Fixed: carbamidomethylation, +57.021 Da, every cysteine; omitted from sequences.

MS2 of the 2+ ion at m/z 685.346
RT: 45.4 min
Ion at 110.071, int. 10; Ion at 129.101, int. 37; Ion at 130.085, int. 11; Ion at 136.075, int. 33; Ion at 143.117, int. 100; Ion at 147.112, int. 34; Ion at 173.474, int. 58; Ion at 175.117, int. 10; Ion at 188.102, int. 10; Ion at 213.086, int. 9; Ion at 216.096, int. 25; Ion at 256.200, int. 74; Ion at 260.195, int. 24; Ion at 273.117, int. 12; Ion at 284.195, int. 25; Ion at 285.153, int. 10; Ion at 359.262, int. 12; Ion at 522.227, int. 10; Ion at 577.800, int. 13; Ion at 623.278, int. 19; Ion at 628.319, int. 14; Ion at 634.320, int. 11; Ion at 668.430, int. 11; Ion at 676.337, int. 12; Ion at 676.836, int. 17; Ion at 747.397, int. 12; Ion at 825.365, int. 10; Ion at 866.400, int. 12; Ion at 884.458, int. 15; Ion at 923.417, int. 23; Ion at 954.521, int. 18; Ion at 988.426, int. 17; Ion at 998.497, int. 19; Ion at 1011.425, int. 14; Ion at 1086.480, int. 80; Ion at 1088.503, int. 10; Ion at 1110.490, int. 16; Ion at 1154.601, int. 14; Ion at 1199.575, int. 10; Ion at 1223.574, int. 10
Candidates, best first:
  NTGVNHLCDVLK (confident, 99%)
Chemical formula: C57H96N18O19S | Monoisotopic mass: 1368.6820 Da | Bonds covered: 10 of 11 | Neutral mass: 1368.677 Da
Assigned peaks:
mz,ion
110.07,Imm-H
129.10,y1-H2O+
130.09,y1-NH3+
147.11,y1+
188.10,a2+
216.10,b2+
260.20,y2+
273.12,b3+
359.26,y3+
577.80,y10++
623.28,b6+
628.32,y11++
634.32,y5+
676.34,precursor-H2O++
676.84,precursor-NH3++
747.40,y6+
884.46,y7+
998.50,y8+
1011.43,b9+
1110.49,b10+
1154.60,y10+
1223.57,b11+

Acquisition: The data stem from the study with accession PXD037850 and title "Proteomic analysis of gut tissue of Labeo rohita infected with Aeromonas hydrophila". The sample was sourced from Labeo rohita. Sample conditions: material: intestine tissue; treatment: vehicle (PBS injection); time: 48 hours post infection. Enzymatic digestion was performed using trypsin. Tandem mass spectra were obtained on Orbitrap Fusion by means of HCD fragmentation.